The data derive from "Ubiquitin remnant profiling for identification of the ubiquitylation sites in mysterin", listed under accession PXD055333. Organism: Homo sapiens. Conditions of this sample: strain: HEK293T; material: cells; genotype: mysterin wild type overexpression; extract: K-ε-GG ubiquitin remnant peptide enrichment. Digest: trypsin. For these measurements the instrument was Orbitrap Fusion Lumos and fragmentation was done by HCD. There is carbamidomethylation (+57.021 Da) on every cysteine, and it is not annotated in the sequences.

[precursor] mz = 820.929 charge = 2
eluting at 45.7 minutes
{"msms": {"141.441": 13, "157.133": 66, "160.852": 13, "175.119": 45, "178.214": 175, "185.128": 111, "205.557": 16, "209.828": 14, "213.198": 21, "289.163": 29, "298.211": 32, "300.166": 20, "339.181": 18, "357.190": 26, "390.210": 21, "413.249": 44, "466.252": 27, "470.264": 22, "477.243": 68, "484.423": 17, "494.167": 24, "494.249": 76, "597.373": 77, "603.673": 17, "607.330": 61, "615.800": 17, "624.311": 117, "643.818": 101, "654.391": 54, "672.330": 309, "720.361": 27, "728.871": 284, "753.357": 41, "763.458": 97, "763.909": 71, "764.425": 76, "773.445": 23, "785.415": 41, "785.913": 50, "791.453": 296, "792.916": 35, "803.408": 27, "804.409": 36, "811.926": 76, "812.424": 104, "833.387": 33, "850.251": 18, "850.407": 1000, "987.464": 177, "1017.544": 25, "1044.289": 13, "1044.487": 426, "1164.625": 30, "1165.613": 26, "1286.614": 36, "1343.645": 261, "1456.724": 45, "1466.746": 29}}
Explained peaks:
  175.12 y(1)+ +R
  289.16 y(2)+ +N
  390.21 y(3)+ +T
  477.24 y(4)+ +S
  624.31 y(5)+ +F
  753.36 y(6)+ +E
  850.41 y(7)+ +P
  987.46 y(8)+ +H
  1044.49 y(9)+ +G
  1286.61 y(10)+ +K(+114.04)
  643.82 y(10)++
  1343.65 y(11)+ +G
  672.33 y(11)++
  1456.72 y(12)+ +I
  728.87 y(12)++
  785.42 y(13)++ +L
  185.13 b(2)+ +AL
  298.21 b(3)+ +I
  597.37 b(5)+ +GK(+114.04)
  654.39 b(6)+ +G
  791.45 b(7)+ +H
  1017.54 b(9)+ +PE
  1164.63 b(10)+ +F
  1466.75 b(13)+ +STN
  833.39 y(7)-NH3+
  720.36 y(12)-NH3++
  773.45 b(7)-H2O+
  157.13 a(2)+
  763.46 a(7)+
  811.93 precursor-H2O++
  812.42 precursor-NH3++
  300.17 internal-GK(+114.04)
  357.19 internal-GK(+114.04)G
  413.25 internal-IGK(+114.04)
  494.25 internal-GK(+114.04)GH
  785.91 y(13)++ M+1
Candidate sequences:
- ALIGK(+114.04)GHPEFSTNR (99%)
Mods: a diglycine remnant of ubiquitin on K5
Molecular formula: C71H113N23O22
Intensity explained: 85%
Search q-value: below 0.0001
Protein match: Ubiquitin carboxyl-terminal hydrolase 5 (USP5, P45974)
Observed mass: 1639.843 Da